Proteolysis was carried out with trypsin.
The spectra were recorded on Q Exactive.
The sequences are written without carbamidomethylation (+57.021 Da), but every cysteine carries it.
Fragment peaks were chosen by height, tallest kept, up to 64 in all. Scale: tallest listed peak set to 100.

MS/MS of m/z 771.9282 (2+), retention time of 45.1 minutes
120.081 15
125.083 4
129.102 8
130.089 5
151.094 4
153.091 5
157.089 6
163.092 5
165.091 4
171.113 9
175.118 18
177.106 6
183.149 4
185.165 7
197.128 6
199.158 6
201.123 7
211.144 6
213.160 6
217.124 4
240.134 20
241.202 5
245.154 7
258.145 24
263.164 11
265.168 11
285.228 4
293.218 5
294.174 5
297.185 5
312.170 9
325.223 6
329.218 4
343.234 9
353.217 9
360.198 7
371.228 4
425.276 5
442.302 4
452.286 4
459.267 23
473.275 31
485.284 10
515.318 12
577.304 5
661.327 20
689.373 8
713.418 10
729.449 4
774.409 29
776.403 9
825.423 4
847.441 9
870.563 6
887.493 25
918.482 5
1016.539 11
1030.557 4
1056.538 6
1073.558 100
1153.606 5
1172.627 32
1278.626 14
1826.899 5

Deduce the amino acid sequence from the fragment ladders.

From precursor m/z 771.9282 and charge 2+, the neutral mass comes to 1541.842 Da.

Start at 19.018 (water plus a proton) and follow the y series from the C-terminus:
y1 175.118: +156.100 = R
y3 360.198: +185.080 = maybe A + N, or G + Q; order not shown
y4 459.267: +99.069 = V
y6 661.327: +202.060 = maybe A + M, or D + S; order not shown
y7 774.409: +113.082 = L/I
y8 887.493: +113.084 = L/I
y9 1016.539: +129.046 = E
y10 1073.558: +57.019 = G
y11 1172.627: +99.069 = V
From the end of the y ladder to the whole peptide (MH+): 370.22 = a gap (residues unknown)

b ladder as read from the N-terminus, with a proton (1.007) as the base:
b2 171.113: +170.106 = maybe A + V, or G + L/I; order not shown
b3 258.145: +87.032 = S
b4 371.228: +113.083 = L/I

From these steps alone: (170.106 Da)SLVGELL(202.060 Da)V(185.080 Da)R. L is written for L/I.

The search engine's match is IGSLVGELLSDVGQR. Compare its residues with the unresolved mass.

The gap of 170.106 is IG, calculated 170.106.
The gap of 202.060 is SD, calculated 202.059.
The gap of 185.080 is GQ, calculated 185.080.
The peptide's calculated mass is 1541.841 Da.

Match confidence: very strong, 99%
What each peak is: {"171.11": "b2", "175.12": "y1", "185.17": "int. LV-CO", "201.12": "int. SL", "213.16": "int. LV", "240.13": "b3-H2O", "258.15": "b3", "343.23": "a4", "353.22": "b4-H2O", "360.20": "y3", "371.23": "b4", "452.29": "b5-H2O", "459.27": "y4", "661.33": "y6", "774.41": "y7", "887.49": "y8", "1016.54": "y9", "1056.54": "y10-NH3", "1073.56": "y10", "1172.63": "y11"}